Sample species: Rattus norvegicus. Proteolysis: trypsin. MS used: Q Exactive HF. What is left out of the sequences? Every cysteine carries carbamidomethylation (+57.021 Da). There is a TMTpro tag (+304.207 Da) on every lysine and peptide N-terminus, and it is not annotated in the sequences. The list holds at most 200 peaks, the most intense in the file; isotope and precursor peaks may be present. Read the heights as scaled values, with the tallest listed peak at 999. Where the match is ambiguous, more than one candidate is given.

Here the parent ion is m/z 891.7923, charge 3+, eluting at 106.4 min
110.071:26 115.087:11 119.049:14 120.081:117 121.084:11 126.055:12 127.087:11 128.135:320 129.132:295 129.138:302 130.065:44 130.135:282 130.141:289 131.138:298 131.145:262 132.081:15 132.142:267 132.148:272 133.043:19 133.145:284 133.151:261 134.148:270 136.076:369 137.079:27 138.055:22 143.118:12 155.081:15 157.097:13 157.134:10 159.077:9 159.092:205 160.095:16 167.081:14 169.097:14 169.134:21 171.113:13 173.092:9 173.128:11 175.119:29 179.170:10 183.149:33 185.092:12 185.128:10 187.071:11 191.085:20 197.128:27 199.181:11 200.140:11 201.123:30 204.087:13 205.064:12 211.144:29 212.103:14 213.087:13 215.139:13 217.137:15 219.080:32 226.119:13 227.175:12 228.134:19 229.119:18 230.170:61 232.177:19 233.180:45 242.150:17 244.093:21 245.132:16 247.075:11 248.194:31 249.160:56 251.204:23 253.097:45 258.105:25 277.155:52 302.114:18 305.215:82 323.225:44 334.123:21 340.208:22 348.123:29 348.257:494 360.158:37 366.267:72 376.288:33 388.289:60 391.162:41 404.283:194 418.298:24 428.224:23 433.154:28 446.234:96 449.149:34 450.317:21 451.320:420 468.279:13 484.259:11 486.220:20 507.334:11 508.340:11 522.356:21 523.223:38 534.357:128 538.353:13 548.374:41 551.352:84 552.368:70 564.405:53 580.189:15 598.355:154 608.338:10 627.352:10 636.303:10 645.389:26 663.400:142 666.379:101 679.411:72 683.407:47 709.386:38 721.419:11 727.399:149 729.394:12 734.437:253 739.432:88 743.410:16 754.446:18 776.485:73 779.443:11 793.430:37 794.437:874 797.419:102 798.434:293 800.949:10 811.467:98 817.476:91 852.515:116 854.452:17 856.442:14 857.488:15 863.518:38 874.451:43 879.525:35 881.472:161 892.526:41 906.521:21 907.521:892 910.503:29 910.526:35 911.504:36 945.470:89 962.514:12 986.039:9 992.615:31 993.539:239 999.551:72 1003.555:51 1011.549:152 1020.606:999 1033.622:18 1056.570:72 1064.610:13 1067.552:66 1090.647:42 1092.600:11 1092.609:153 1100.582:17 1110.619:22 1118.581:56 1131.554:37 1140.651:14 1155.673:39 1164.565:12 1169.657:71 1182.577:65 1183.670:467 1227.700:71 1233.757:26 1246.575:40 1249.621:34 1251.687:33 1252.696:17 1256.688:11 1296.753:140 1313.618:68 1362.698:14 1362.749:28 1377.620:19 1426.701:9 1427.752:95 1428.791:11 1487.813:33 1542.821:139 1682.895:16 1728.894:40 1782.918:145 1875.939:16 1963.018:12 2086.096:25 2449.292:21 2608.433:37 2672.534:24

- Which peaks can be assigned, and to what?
  1020.61 (b6), 907.52 (b5), 794.44 (b4), 1183.67 (b7), 451.32 (y1), 136.08 (imm. Y), 128.14 (reporter), 129.14 (reporter), 131.14 (reporter), 129.13 (reporter), 798.43 (y4), 130.14 (reporter), 133.15 (reporter), 130.14 (reporter), 132.15 (reporter), 134.15 (reporter), 132.14 (reporter), 131.15 (reporter), 133.15 (reporter), 734.44 (y4-CH4SO), 159.09 (imm. W), 404.28 (b1), 881.47 (y5-CH4SO), 598.36 (y2), 727.40 (y3), 663.40 (y3-CH4SO), 1296.75 (b8), 1542.82 (b10), 534.36 (y2-CH4SO), 120.08 (imm. F), 945.47 (y5), 551.35 (b2), 305.22 (cleaved tag), 679.41 (b3), 1313.62 (y8-CH4SO), 1067.55 (y6-CH4SO), 1182.58 (y7-CH4SO), 249.16 (internal LY-CO), 277.16 (internal LY), 391.16 (internal FQD), 1246.58 (y7), 1728.89 (b11), 1155.67 (a7), 709.39 (y3-H2O), 523.22 (internal YLMD), 360.16 (internal LMD), 1131.55 (y6), 879.53 (a5), 449.15 (internal DWM[Oxidation]), 376.29 (a1), 219.08 (internal M[Oxidation]A), 992.62 (a6), 201.12 (internal DL-CO), 348.12 (internal M[Oxidation]AE), 433.15 (internal MDW), 137.08 (imm. Y iso1), 334.12 (internal WM[Oxidation]), 244.09 (internal QD), 191.09 (internal M[Oxidation]A-CO), 1377.62 (y8), 229.12 (internal DL), 302.11 (internal DW), 160.10 (imm. W iso1), 1875.94 (b12), 245.13 (internal LM), 217.14 (internal LM-CO), 580.19 (internal MDWM[Oxidation]), 227.18 (internal LL), 121.08 (imm. F iso1), 199.18 (internal LL-CO), 247.08 (internal MD), 1426.70 (y9-CH4SO)

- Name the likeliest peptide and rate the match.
  - VFQDLLYLMDWM[Oxidation]AEM[Oxidation]K, 99%